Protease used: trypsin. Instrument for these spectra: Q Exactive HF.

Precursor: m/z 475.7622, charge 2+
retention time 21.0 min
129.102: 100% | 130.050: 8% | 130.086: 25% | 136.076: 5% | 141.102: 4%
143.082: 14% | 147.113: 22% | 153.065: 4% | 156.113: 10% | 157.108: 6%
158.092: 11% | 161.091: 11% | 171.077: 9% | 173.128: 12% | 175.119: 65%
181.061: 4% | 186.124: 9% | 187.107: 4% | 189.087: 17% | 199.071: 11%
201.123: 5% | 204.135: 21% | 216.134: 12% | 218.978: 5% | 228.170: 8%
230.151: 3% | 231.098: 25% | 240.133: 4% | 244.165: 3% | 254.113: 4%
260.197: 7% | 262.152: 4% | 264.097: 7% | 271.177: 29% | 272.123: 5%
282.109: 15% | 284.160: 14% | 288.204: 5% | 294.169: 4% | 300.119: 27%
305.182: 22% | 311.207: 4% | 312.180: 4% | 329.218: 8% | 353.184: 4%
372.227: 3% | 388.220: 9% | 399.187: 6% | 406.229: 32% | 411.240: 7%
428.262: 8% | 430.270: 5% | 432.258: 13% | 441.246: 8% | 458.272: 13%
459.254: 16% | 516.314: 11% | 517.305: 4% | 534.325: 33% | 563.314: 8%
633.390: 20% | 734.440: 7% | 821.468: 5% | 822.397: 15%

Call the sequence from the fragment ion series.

The uncharged mass of the precursor at m/z 475.7622 (2+) is 949.510 Da.

Starting from water plus a proton (19.018), the y series reads from the C-terminus:
y1 147.113: +128.095 = K
y2 204.135: +57.022 = G
y3 305.182: +101.047 = T
y4 406.229: +101.047 = T
y5 534.325: +128.096 = K
y6 633.390: +99.065 = V
y7 734.440: +101.050 = T
y8 821.468: +87.028 = S
Final y -> MH+: 129.05 = tentatively E

What the steps support is {129.05}STVKTTGK; they leave the rest open.

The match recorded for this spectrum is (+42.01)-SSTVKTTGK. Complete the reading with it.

(+42.01)-S weighs 129.043, for the gap of 129.05.
Total: 949.508 Da calculated, 949.510 Da from the precursor.

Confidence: 99%
Annotated peaks: 147.113 -> y1; 204.135 -> y2; 305.182 -> y3; 406.229 -> y4; 534.325 -> y5; 633.390 -> y6; 734.440 -> y7; 821.468 -> y8; 411.240 -> y8++; 130.050 -> b1; 129.102 -> y1-H2O; 130.086 -> y1-NH3; 186.124 -> y2-H2O; 187.107 -> y2-NH3; 388.220 -> y4-H2O; 516.314 -> y5-H2O; 199.071 -> b2-H2O; 300.119 -> b3-H2O; 399.187 -> b4-H2O; 189.087 -> a2; 311.207 -> int(TVK-H2O); 329.218 -> int(TVK)